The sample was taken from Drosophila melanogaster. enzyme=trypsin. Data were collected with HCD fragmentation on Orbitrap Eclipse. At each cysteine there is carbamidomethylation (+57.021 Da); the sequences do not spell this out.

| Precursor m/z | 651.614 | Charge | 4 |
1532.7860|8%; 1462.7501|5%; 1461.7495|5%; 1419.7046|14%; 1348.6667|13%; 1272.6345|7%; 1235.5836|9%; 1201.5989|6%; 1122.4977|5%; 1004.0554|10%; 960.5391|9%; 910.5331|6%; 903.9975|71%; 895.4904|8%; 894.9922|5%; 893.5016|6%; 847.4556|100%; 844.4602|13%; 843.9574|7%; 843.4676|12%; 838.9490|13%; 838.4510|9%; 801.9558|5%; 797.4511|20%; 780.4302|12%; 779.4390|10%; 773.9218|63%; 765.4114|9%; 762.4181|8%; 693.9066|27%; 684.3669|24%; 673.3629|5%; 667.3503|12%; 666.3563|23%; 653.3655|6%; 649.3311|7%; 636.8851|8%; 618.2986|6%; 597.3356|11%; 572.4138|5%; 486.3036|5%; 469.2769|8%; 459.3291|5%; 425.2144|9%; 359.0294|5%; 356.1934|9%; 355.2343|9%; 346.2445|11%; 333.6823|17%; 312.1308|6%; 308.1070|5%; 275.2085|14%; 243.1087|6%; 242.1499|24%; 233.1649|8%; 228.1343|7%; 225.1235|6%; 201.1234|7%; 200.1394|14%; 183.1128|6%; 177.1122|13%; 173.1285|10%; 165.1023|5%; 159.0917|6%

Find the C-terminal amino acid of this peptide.
That is lysine (K).

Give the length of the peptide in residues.
Length: 22 residues.

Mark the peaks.
SI-CO internal (173.1285); SI-H2O internal (183.1128); AK internal (200.1394); SI internal (201.1234); b2-NH3+ (225.1235); IN internal (228.1343); b2+ (242.1499); NQ internal (243.1087); y2+ (275.2085); FC internal (308.1070); y3+ (346.2445); b3+ (355.2343); QIN internal (356.1934); y4+ (459.3291); b4+ (469.2769); y5+ (572.4138); b5+ (597.3356); y11++ (636.8851); b6-H2O+ (666.3563); b6+ (684.3669); y12++ (693.9066); y13-NH3++ (765.4114); y13++ (773.9218); b7-H2O+ (779.4390); b7-NH3+ (780.4302); b7+ (797.4511); y14-H2O++ (838.4510); y14-NH3++ (838.9490); y14++ (847.4556); b8-NH3+ (893.5016); y15-H2O++ (894.9922); y15-NH3++ (895.4904); y15++ (903.9975); b8+ (910.5331); y16++ (960.5391); y17++ (1004.0554)

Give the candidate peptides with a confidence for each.
LQINQSIIFCNSTQRVELLAKK
Estimated probability: 99%

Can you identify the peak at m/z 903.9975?
Ion: y15++. m/z: 903.9975. Corresponds to the last 15 residues (IFCNSTQRVELLAKK), charge 2+.

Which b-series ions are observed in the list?
b2, b3, b4, b5, b6, b7 and b8.

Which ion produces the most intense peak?
m/z 847.4556 = y14++; the last 14 residues (FCNSTQRVELLAKK), charge 2+.

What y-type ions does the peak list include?
y2, y3, y4, y5, y11, y12, y13, y14, y15, y16 and y17.